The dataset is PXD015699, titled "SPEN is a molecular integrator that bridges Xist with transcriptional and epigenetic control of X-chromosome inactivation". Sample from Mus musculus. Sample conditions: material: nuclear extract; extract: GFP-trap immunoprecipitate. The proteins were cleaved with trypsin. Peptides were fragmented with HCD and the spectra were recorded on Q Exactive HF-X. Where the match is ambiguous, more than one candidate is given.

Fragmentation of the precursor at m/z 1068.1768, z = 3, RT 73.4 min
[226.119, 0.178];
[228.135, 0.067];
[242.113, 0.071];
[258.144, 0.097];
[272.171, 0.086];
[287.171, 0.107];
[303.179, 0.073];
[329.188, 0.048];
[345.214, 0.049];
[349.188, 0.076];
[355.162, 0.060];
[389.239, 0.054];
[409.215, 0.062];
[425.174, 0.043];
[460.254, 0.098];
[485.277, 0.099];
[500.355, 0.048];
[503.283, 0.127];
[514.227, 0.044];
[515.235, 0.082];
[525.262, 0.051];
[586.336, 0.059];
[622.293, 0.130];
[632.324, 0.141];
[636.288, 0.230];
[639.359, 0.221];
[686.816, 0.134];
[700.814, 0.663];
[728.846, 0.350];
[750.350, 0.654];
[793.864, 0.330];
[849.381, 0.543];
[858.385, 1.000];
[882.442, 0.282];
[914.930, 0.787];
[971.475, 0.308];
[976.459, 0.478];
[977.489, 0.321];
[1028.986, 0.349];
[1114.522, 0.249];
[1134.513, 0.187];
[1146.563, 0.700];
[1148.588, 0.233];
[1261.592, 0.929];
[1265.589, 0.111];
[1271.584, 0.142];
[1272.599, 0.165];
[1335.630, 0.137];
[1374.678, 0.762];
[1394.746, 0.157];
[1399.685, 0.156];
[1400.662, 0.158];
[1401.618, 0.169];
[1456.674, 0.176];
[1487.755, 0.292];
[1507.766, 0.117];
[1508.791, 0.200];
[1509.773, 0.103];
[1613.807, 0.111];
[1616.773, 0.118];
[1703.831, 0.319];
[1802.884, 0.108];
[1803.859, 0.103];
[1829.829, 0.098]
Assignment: GSGLSMSAARSEHEVSEIIDGLSEQENLEK (0.90)
Modified residues: none; Elemental formula: C131H216N38O53S; Monoisotopic mass: 3201.5096 Da; Error: -0.3 ppm; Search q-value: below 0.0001; Species: Mus musculus; Order not shown by the fragments: G1-M6, S7-E12, G21-L22, S23-Q25, L28-K30
Explained peaks: y(3) 389.239, y(4) 503.283, y(5) 632.324, y(8) 976.459, y(10) 1146.563, y(11) 1261.592, y(12) 1374.678, y(13) 1487.755, y(15) 1703.831, y(16) 1802.884, y(24)(2+) 1335.630, b(12) 1134.513, b(13) 1271.584, b(13)(2+) 636.288, b(14)(2+) 700.814, b(15)(2+) 750.350, b(16)(2+) 793.864, b(17)(2+) 858.385, b(18)(2+) 914.930, b(19)(2+) 971.475, b(20)(2+) 1028.986, y(2)-H2O 258.144, y(4)-H2O 485.277, y(11)-H2O(2+) 622.293, b(6)-H2O 515.235, b(17)-H2O(2+) 849.381, internal NL 228.135, b(13) M+1 1272.599